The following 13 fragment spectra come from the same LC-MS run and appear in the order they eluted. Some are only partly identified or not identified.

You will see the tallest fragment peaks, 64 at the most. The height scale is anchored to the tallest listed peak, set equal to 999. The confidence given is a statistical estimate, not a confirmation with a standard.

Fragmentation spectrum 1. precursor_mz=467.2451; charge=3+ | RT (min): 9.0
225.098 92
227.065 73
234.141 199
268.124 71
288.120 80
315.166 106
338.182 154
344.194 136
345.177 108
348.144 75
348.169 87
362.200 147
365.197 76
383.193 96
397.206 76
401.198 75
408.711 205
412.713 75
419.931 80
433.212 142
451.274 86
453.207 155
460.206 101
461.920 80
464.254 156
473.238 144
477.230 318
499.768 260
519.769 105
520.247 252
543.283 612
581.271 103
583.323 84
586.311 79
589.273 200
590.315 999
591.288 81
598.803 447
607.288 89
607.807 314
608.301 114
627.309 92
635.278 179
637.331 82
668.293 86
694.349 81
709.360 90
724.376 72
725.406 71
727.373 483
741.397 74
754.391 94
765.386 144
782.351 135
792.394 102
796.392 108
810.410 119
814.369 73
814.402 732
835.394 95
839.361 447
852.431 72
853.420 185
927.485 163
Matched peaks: -
Leading candidate: none found

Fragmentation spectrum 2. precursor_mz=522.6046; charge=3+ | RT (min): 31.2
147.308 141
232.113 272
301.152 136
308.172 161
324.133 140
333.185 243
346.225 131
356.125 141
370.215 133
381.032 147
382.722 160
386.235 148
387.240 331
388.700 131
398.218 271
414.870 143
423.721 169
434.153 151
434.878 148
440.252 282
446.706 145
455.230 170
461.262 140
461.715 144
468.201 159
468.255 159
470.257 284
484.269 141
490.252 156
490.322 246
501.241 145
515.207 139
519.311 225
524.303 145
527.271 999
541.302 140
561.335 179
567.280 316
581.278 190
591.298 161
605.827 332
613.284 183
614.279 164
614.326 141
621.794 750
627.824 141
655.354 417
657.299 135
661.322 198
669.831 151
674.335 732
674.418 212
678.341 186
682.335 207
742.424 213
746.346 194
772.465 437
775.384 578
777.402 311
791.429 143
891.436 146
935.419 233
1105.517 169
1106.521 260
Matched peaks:
y3 +SAR	333.185
y5 +GH	527.271
y6 +F	674.335
y7 +T	775.384
y8 +C(cam)	935.419
y10 +GL	1105.517
y11 2+ +H	621.794
y12 2+ +L	678.341
y13 3+ +I	490.252
b7	791.429
y6-NH3	657.299
y11-NH3 2+	613.284
y12-NH3 2+	669.831
internal-LHG	308.172
internal-HGLC(cam)	468.201
Leading candidate: PILHGLC(cam)TFGHSAR, 0.99
Modified residues: carbamidomethylation on C7
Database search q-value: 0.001
Order not shown by the fragments: G5-L6, G10-H11, S12-R14

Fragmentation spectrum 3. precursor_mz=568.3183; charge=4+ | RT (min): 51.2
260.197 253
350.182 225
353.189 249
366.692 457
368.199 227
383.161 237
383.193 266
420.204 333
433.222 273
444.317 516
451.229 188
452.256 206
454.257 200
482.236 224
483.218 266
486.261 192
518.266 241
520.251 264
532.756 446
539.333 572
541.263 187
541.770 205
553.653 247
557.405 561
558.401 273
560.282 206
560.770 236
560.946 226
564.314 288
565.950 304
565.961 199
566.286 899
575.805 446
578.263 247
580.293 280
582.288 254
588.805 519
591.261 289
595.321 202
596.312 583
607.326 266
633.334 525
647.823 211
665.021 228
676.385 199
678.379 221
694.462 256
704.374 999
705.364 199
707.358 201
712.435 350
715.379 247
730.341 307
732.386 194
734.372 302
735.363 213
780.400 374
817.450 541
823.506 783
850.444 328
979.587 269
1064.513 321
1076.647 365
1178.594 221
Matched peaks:
y2 +LK	260.197
y4 +AI	444.317
y5 +L	557.405
y6 +H	694.462
y7 +E	823.506
y9 +GV	979.587
y10 +P	1076.647
b9 2+	541.263
b17 3+	633.334
b3-NH3	368.199
b4-H2O	482.236
b4-NH3	483.218
b5-H2O	595.321
b5-NH3	596.312
b6-H2O	732.386
b6-H2O 2+	366.692
b9-NH3	1064.513
b9-NH3 2+	532.756
b10-H2O 2+	588.805
b13-H2O 2+	715.379
b14-NH3 2+	780.400
internal-PGVE	383.193
internal-EHLA	451.229
internal-PGVEH	520.251
b9 2+ 13C	541.770
Leading candidate: QKQDIHSTE(me)LPGVEHLAILK, 0.40

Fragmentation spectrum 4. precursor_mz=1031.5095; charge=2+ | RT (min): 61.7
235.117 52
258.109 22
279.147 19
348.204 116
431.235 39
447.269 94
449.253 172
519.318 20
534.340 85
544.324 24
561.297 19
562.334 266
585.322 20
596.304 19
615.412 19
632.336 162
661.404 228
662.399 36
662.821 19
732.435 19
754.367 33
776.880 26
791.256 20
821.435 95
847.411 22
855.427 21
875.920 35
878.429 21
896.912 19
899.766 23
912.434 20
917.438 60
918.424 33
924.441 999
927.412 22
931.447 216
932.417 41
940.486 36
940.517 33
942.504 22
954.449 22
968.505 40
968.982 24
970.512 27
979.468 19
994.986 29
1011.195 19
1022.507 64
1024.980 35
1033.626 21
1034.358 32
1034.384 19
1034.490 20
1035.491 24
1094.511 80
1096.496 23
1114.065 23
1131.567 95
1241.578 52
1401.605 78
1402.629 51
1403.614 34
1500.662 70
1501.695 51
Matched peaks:
y5	561.297
y6 +A	632.336
y9 +PSD	931.447
y10 +Y	1094.511
y11 +F	1241.578
b7	821.435
b8 +F	968.505
b9 +Y	1131.567
precursor-H2O 2+	1022.507
internal-PHI	348.204
internal-VPHI	447.269
Leading candidate: TVPHIVC(pam)FYPSDAVSAER, 0.25

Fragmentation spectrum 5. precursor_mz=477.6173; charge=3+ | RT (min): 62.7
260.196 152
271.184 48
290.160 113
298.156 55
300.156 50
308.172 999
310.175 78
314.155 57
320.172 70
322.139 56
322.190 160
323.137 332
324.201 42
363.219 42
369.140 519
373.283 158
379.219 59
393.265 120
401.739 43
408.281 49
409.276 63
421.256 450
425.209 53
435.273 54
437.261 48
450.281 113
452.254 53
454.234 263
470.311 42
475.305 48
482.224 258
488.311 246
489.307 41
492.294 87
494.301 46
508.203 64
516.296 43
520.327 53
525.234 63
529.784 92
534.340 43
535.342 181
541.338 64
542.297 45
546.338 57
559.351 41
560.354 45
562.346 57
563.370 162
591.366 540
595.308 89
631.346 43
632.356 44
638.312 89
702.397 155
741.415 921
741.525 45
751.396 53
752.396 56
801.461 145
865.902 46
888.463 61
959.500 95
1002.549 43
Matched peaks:
y2 +LK	260.196
y3 +L	373.283
y4 +D	488.311
y5 +A	559.351
y7 +E(-h2o)A	741.415
y11 2+	562.346
b3 +VAH	308.172
b4 +L	421.256
b5 +L	534.340
b6 +G	591.366
b8 +VE(-h2o)	801.461
b11 2+ +AAD	529.784
y5-H2O	541.338
b3-H2O	290.160
a4	393.265
a6	563.370
internal-ADL	300.156
internal-AHL	322.190
internal-E(-h2o)AAD	369.140
internal-AHLL	435.273
Leading candidate: VAHLLGVE(-h2o)AADLLK, 0.45 / VAHLLGVE(-h2o)AADLIK, 0.45
These differ only by I and L, which have the same mass.

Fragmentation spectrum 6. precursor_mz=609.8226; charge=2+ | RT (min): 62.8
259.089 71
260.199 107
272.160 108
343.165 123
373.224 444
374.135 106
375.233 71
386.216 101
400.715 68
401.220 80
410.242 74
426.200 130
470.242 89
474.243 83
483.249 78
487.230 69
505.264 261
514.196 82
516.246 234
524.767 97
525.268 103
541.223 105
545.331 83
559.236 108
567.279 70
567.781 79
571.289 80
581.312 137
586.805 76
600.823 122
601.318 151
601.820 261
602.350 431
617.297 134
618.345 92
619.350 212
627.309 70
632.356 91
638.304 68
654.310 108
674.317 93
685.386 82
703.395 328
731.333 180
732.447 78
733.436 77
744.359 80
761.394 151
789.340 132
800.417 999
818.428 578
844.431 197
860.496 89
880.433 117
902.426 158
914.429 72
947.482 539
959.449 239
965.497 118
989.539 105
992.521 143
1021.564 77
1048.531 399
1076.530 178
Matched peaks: -
Leading candidate: not identified

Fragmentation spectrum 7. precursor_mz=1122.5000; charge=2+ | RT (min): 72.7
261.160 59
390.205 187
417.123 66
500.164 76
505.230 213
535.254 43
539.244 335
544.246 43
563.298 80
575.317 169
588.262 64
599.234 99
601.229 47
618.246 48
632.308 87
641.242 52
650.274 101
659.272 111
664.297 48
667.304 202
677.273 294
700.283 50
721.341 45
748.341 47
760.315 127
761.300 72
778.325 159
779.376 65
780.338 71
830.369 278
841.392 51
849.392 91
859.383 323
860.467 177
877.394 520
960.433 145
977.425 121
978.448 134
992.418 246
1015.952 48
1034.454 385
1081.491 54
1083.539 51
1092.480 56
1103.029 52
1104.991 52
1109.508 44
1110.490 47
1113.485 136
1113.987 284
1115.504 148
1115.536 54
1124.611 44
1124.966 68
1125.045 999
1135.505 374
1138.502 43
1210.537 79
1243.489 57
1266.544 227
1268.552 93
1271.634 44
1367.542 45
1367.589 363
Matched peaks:
y11	1266.544
y12 +T	1367.589
y18 2+	992.418
b2 +FL	261.160
b3 +E	390.205
b4 +D	505.230
b6 +GD	677.273
b7 +T	778.325
b8 +V	877.394
b9 +T	978.448
b5-H2O	544.246
b6-H2O	659.272
b7-H2O	760.315
b8-H2O	859.383
b9-H2O	960.433
precursor-H2O 2+	1113.485
precursor-NH3 2+	1113.987
internal-EDGD	417.123
Leading candidate: FLEDGDTVTM(ox)TGFYQGN(deam)GFK, 0.70 / FLEDGDTVTM(ox)TGFYQ(deam)GNGFK, 0.05

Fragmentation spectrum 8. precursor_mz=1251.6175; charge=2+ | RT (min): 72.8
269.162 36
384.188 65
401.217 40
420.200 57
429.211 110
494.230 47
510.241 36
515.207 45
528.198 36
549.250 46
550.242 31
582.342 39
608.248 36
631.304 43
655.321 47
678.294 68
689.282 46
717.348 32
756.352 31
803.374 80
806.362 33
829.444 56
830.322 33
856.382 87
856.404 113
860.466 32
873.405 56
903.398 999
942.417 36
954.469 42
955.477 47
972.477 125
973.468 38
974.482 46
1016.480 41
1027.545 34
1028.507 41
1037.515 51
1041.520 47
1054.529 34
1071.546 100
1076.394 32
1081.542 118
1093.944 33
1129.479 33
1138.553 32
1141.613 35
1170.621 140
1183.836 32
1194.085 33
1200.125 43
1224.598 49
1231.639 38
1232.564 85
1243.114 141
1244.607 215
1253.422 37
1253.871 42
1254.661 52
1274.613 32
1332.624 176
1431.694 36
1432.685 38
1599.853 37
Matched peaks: -
Leading candidate: unknown

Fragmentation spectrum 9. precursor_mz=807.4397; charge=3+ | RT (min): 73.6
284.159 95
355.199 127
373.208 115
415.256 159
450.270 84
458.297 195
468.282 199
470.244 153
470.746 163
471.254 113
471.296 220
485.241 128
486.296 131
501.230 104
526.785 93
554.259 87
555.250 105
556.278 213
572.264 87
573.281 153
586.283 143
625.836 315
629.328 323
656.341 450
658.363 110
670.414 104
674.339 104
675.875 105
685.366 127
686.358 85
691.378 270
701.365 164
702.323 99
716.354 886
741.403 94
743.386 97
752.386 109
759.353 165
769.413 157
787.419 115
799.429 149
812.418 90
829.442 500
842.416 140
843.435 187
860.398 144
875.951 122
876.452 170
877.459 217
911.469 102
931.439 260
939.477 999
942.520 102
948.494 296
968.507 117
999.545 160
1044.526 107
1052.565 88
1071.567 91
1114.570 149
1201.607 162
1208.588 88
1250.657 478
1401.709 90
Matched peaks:
y6	656.341
y7 +W	842.416
y8 +P	939.477
y8 2+	470.244
y9 +L	1052.565
y9 2+	526.785
y11 +PT	1250.657
y11 2+	625.836
y16 2+	875.951
y17 2+ +A	911.469
b4	373.208
b5 +I	486.296
b7 +IA	670.414
b11	1071.567
b4-H2O	355.199
b5-H2O	468.282
internal-STII	415.256
y8 2+ 13C	470.746
y16 2+ 13C	876.452
Leading candidate: IASTIIAQSADVPTLPWS(fo)GSHLK, 0.15 / IASTIIAQSADVPTLPWSGS(fo)HLK, 0.15
These differ only in where the modification sits.

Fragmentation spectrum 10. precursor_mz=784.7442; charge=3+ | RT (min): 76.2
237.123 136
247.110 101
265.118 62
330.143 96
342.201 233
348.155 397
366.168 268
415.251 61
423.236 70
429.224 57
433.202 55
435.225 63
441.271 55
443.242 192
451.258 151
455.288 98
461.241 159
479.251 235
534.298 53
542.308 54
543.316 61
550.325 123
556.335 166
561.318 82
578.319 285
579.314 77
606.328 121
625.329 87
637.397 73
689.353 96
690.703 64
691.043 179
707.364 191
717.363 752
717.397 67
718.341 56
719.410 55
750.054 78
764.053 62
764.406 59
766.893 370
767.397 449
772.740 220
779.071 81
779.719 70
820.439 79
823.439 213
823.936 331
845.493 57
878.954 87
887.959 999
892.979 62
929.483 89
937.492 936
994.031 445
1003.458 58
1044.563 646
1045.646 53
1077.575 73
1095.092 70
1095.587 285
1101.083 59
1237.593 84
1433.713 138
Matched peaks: -
Leading candidate: no reliable match

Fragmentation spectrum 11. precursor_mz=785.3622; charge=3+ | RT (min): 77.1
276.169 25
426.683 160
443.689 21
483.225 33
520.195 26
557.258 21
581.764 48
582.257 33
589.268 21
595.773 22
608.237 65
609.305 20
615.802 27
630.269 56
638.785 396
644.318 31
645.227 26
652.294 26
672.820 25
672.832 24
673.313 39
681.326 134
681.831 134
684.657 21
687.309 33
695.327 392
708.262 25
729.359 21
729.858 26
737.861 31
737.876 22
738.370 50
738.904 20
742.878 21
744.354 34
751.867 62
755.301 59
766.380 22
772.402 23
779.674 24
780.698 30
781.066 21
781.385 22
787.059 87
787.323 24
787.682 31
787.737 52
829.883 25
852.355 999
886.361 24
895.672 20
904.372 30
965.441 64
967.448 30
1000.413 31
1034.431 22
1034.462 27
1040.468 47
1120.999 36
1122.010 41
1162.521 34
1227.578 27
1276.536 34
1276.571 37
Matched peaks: -
Leading candidate: none found

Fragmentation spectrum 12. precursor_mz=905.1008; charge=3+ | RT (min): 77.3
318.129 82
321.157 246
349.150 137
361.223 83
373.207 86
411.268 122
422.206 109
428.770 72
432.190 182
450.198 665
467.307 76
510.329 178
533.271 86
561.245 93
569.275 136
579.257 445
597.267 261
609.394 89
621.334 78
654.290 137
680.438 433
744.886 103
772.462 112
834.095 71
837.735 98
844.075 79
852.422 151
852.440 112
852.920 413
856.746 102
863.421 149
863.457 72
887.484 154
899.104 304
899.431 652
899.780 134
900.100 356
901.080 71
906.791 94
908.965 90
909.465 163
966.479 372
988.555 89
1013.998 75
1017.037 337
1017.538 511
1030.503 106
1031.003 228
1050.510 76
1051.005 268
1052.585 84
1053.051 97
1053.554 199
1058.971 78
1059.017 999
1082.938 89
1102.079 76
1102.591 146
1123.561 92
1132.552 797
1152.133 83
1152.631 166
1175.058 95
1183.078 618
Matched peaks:
y3 +VSR	361.223
y7	772.462
y15 2+	852.422
y16 2+ +I	908.965
y17 2+ +D	966.479
y18 2+ +Q	1030.503
y19 2+ +G	1059.017
y20 2+ +F	1132.552
y21 2+ +T	1183.078
b4	349.150
b5 +T	450.198
b6 +F	597.267
b7 +G	654.290
y19-NH3 2+	1050.510
b5-H2O	432.190
b6-H2O	579.257
a4	321.157
a5	422.206
a6	569.275
precursor-H2O 3+	899.104
precursor-NH3 3+	899.431
internal-SET	318.129
y16 2+ 13C	909.465
y18 2+ 13C	1031.003
Leading candidate: GAGYTFGQDISETFNHTN(deam)GLQLVSR, 0.45 / GAGYTFGQDISETFNHTN(deam)GIQLVSR, 0.45
These differ only by I and L, which have the same mass.

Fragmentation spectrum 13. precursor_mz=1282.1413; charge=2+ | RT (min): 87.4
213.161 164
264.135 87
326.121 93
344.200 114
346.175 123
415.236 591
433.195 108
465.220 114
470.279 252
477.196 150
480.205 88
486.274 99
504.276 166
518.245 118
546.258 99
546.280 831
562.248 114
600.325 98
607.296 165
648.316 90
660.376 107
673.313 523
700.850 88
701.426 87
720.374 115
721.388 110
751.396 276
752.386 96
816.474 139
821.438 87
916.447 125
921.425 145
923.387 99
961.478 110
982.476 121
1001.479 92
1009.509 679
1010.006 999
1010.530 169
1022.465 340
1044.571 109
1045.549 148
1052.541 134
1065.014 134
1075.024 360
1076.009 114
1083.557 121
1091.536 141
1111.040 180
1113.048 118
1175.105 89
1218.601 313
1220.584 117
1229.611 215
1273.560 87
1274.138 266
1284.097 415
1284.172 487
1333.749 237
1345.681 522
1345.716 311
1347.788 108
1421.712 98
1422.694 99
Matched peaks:
y4	504.276
y12	1345.681
y18 2+	1009.509
y19 2+ +M	1075.024
b2 +VI	213.161
b3 +M	344.200
b4 +A	415.236
b5 +M	546.280
b8 +PYD	921.425
b9 +T	1022.465
b11 +PV	1218.601
y4-H2O	486.274
internal-PYDT	477.196
y18 2+ 13C	1010.006
Leading candidate: VIMAMPYDTPVPGFNNNVVN(deam)TLR, 0.40 / VIMAMPYDTPVPGFNNN(deam)VVNTLR, 0.25 / VIMAMPYDTPVPGFNN(deam)NVVNTLR, 0.10 / VIMAMPYDTPVPGFN(deam)NNVVNTLR, 0.10
These differ only in where the modification sits.

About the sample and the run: Sample from Adineta vaga. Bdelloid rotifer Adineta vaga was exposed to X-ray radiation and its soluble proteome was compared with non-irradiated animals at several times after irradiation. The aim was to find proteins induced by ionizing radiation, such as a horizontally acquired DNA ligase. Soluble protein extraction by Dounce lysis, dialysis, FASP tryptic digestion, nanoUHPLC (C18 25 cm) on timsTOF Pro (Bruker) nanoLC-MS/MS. Conditions of this sample: material: whole animal soluble protein extract. Cleaved with trypsin. Data acquired on timsTOF Pro.